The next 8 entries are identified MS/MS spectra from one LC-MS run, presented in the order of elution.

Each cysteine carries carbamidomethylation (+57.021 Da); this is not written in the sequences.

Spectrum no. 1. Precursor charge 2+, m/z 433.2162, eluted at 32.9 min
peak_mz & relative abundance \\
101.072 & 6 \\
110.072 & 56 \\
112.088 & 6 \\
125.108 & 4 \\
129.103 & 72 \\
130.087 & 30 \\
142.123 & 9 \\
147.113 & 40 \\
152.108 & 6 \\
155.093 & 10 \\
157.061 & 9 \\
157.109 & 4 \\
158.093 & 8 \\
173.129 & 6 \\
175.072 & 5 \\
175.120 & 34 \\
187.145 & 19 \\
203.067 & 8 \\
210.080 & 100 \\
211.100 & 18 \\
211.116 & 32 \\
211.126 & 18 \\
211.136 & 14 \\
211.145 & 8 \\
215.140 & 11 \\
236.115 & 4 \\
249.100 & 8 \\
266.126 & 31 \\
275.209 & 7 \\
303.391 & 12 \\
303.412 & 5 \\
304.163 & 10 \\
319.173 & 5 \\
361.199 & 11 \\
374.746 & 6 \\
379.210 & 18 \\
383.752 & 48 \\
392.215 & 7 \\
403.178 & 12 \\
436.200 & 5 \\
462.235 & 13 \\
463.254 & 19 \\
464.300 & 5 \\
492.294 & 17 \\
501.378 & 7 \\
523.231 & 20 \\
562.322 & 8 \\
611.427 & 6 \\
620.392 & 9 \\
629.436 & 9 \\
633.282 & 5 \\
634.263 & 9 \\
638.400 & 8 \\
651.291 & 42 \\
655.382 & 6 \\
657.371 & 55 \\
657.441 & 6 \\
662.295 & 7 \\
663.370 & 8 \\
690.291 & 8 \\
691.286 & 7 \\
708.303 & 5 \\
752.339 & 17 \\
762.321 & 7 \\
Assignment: SDTVASTGK (90%)
PTMs: none | Theoretical neutral mass: 864.4189 Da
Labelled peaks:
ion	m/z
y1-H2O	129.103
y1-NH3	130.087
y1	147.113
a2	175.072
b2	203.067
y4	392.215
y5	463.254
y6	562.322
b7	662.295
y7	663.370

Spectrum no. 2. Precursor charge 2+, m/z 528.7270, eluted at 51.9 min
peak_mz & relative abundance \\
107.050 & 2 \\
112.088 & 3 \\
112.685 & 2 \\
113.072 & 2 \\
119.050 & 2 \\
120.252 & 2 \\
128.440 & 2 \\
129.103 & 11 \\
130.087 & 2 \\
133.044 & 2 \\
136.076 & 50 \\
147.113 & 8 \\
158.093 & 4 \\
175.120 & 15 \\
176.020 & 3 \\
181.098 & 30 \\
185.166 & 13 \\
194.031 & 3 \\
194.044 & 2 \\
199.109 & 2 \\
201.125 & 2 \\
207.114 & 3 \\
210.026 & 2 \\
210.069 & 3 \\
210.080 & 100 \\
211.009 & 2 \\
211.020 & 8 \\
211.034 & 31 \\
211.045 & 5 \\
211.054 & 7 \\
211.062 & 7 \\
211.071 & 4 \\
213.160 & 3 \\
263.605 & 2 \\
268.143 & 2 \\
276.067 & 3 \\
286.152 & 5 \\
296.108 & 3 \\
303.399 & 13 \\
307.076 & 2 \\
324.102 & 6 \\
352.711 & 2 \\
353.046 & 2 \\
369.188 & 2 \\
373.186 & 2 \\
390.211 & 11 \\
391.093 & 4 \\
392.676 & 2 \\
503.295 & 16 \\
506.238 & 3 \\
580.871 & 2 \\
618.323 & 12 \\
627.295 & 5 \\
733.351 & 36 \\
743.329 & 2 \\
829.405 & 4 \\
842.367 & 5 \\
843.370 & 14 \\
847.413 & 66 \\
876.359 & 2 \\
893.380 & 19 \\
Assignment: YCDDISQR (99%)
PTMs: only the fixed ones | Theoretical neutral mass: 1055.4342 Da | Source protein: Methionine--tRNA ligase, mitochondrial (MetRS-m, Q9VFL5) | Organism: Drosophila melanogaster
Labelled peaks:
ion	m/z
R-NH3 immonium	112.088
C(cam) immonium	133.044
Y immonium	136.076
y1-NH3	158.093
y1	175.120
y2-NH3	286.152
a2	296.108
b2	324.102
y3-NH3	373.186
y3	390.211
int. CDD	391.093
y4	503.295
y5	618.323
y6	733.351
y7-NH3	876.359
y7	893.380

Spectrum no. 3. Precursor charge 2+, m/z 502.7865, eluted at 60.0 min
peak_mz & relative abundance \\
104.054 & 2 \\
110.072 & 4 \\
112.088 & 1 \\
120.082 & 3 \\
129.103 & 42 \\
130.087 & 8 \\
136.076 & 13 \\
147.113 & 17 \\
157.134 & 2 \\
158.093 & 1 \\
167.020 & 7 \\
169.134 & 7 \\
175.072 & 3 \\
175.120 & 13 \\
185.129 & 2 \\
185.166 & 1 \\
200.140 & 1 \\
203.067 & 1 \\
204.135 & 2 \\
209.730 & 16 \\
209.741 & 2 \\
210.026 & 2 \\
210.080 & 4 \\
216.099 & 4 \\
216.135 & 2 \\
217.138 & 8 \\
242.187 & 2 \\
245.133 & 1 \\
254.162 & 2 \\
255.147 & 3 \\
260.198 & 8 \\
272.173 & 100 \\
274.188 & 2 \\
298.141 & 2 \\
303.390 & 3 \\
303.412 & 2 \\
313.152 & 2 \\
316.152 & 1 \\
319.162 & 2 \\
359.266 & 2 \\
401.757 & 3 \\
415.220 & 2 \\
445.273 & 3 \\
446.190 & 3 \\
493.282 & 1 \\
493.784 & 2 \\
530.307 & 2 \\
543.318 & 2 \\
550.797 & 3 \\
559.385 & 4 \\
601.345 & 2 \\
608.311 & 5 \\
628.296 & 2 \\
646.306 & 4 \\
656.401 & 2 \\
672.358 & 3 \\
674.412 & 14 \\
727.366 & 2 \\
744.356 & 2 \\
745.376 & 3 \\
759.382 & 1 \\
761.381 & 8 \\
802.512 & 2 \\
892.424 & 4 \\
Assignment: DSKDSIVLK (99%)
PTMs: none | Theoretical neutral mass: 1003.5550 Da | Source protein: AFG3 like matrix AAA peptidase subunit 2, isoform A (Afg3l2, Q8T4G5) | Organism: Drosophila melanogaster
Labelled peaks:
ion	m/z
y1-H2O	129.103
y1-NH3	130.087
y1	147.113
a2	175.072
b2	203.067
y2-H2O	242.187
y2	260.198
int. DSI-H2O	298.141
b3-H2O	313.152
int. DSI	316.152
y3	359.266
y7++	401.757
int. DSIV	415.220
y8++	445.273
b4	446.190
p-H2O++	493.784
y5	559.385
b6-H2O	628.296
b6	646.306
y6-H2O	656.401
y6	674.412
b7-H2O	727.366
b7	745.376
y7	802.512

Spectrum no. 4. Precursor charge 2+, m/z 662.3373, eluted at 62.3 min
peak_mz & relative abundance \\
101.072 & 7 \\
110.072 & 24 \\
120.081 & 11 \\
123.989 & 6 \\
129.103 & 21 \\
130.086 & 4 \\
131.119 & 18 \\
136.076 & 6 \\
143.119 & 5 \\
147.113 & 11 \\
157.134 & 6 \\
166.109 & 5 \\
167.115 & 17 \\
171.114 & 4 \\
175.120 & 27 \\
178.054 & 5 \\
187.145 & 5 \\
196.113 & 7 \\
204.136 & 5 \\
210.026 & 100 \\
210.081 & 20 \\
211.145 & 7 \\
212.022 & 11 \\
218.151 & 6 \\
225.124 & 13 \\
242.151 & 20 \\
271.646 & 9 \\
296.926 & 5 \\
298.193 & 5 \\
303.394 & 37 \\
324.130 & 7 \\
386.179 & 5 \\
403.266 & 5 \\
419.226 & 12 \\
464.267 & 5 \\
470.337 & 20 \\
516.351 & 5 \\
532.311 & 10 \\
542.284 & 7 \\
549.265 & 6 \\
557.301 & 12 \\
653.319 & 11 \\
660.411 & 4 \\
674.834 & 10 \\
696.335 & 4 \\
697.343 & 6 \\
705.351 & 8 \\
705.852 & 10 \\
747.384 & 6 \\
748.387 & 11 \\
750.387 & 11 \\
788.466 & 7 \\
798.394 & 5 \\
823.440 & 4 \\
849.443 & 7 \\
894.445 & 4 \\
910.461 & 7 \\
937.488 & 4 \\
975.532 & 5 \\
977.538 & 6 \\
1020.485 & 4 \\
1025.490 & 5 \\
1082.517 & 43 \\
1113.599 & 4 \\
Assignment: LQGDSYQINGTK (90%)
PTMs: none | Theoretical neutral mass: 1322.6466 Da
Labelled peaks:
ion	m/z
Q immonium	101.072
y1-H2O	129.103
y1-NH3	130.086
Y immonium	136.076
y1	147.113
b2-NH3	225.124
b2	242.151
y4	419.226
y5	532.311
p-H2O++	653.319
y7	823.440
y8	910.461
y9	1025.490
y10	1082.517

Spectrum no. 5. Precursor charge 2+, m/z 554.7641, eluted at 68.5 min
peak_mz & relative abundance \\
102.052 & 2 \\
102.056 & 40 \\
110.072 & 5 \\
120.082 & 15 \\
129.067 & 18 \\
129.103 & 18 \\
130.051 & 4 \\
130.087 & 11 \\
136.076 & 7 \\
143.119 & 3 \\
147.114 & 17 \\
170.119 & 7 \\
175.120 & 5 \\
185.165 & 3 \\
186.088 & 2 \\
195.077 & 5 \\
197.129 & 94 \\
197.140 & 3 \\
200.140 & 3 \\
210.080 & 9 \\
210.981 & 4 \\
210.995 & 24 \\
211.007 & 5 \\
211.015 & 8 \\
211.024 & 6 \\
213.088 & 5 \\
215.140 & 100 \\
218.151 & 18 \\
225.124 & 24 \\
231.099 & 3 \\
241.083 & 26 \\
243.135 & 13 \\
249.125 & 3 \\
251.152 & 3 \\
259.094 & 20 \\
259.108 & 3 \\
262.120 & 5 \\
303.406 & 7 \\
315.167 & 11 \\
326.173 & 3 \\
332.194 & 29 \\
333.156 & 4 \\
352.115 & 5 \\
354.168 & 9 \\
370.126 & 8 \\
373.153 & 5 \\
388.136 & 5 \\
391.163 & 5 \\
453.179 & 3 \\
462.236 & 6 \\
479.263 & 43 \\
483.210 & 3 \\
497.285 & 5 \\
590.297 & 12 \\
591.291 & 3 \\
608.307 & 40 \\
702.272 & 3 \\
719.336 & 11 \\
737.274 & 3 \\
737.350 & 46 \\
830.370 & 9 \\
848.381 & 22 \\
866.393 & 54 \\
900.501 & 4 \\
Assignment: EIEEEFNAK (99%)
PTMs: none | Theoretical neutral mass: 1107.5084 Da
Labelled peaks:
ion	m/z
a1	102.056
F immonium	120.082
y1-H2O	129.103
y1-NH3	130.087
y1	147.114
int. NA	186.088
y2-H2O	200.140
a2	215.140
y2	218.151
b2-H2O	225.124
int. EE-CO	231.099
int. EE-H2O	241.083
b2	243.135
int. EE	259.094
int. FN	262.120
y3-NH3	315.167
y3	332.194
int. FNA	333.156
b3-H2O	354.168
int. EEE-H2O	370.126
int. EFN-H2O	373.153
int. EEE	388.136
int. EFN	391.163
y4-NH3	462.236
y4	479.263
b4-H2O	483.210
y5-H2O	590.297
y5	608.307
y6-H2O	719.336
y6	737.350
y7-H2O	848.381
y7	866.393

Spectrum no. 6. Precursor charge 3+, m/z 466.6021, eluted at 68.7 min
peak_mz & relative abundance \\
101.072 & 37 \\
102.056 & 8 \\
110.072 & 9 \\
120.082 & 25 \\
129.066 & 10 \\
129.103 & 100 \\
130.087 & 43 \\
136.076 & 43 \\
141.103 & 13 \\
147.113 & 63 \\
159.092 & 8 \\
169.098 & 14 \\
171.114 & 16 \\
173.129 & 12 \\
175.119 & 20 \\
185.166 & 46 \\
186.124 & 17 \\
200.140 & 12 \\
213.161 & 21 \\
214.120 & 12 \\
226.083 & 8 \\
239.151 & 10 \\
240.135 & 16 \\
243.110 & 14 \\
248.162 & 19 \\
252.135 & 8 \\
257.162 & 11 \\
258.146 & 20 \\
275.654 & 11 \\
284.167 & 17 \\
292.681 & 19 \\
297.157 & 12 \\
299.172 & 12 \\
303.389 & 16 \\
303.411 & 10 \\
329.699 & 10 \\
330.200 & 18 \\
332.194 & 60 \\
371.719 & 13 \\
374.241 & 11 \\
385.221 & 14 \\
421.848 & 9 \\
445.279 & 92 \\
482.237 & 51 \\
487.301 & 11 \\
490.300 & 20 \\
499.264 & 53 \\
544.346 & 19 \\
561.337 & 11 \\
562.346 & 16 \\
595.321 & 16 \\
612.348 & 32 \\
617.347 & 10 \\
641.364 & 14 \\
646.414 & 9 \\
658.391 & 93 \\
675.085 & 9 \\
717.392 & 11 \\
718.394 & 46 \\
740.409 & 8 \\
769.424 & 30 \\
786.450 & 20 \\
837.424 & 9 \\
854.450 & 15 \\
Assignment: KQQNIQNVLGQK (99%)
PTMs: none | Theoretical neutral mass: 1396.7787 Da | Source protein: Fat-body protein 1 (Fbp1, Q04691) | Organism: Drosophila melanogaster
Labelled peaks:
ion	m/z
Q immonium	101.072
y1-H2O	129.103
y1-NH3	130.087
y1	147.113
int. LG	171.114
int. VL-CO	185.166
int. NV-CO	186.124
int. VL	213.161
int. NV	214.120
b2-H2O	239.151
b2-NH3	240.135
int. QN	243.110
b2	257.162
y2-NH3	258.146
int. LGQ	299.172
y6++	329.699
y3	332.194
b3	385.221
y4	445.279
b4-NH3	482.237
b4	499.264
y5	544.346
b5-NH3	595.321
b5	612.348
b11-H2O++	617.347
y6-NH3	641.364
y6	658.391
b6	740.409
y7-NH3	769.424
y7	786.450
b7-NH3	837.424
b7	854.450

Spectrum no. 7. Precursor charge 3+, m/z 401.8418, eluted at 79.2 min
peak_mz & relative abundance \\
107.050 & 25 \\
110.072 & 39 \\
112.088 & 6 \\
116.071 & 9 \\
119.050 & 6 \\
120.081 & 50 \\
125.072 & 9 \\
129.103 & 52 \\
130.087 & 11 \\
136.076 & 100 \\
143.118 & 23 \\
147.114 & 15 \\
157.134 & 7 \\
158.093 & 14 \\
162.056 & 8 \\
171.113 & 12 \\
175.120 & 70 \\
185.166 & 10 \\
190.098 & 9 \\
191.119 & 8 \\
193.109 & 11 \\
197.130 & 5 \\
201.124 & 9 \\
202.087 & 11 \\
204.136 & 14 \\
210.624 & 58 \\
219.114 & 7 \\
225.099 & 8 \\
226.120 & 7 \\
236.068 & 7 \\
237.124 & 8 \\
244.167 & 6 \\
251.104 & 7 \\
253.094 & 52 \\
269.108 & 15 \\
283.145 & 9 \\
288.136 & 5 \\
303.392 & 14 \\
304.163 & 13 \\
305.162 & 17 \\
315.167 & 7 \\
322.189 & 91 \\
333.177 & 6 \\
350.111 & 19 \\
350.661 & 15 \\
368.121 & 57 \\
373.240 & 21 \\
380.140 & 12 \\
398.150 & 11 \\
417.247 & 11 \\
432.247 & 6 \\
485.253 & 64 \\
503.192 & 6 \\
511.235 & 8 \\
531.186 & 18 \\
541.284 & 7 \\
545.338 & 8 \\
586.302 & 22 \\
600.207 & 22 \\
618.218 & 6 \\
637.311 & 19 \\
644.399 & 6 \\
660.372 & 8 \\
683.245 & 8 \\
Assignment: DHDYSTYFR (99%)
PTMs: none | Theoretical neutral mass: 1202.4993 Da
Labelled peaks:
ion	m/z
H immonium	110.072
R-NH3 immonium	112.088
F immonium	120.081
Y immonium	136.076
y1-NH3	158.093
y1	175.120
a2	225.099
int. YS	251.104
b2	253.094
y2-NH3	305.162
y2	322.189
b3-H2O	350.111
b3	368.121
y3	485.253
a4	503.192
b4	531.186
y4	586.302
b5-H2O	600.207
b5	618.218

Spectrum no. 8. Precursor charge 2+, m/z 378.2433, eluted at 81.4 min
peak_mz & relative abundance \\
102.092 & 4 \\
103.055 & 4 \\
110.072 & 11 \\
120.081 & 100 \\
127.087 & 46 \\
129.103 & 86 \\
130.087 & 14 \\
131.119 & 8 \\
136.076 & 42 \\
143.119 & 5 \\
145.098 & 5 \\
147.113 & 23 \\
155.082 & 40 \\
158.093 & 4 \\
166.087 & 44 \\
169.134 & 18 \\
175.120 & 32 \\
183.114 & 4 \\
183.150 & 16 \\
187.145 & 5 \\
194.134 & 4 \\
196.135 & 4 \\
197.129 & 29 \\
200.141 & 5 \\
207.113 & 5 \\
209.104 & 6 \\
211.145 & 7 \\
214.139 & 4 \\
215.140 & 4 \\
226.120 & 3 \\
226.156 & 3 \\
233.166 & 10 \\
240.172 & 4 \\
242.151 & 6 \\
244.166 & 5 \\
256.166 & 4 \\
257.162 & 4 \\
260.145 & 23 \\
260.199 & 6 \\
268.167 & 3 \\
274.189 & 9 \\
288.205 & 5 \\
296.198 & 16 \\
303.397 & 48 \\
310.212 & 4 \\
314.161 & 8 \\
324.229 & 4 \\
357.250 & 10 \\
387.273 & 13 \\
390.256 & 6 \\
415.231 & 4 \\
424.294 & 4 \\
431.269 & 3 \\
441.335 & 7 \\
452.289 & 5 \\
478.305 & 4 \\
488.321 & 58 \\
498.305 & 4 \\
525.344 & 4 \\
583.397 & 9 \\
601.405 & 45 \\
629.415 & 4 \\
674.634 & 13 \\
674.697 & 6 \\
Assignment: GPLTLVR (98%)
PTMs: none | Theoretical neutral mass: 754.4701 Da
Labelled peaks:
ion	m/z
a2	127.087
b2	155.082
y1-NH3	158.093
y1	175.120
a3	240.172
y2-NH3	257.162
b3	268.167
y2	274.189
y3	387.273
y4	488.321
y5-H2O	583.397
y5	601.405

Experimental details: The sample derives from Drosophila melanogaster. The digestion used trypsin. Fragmentation mode: HCD.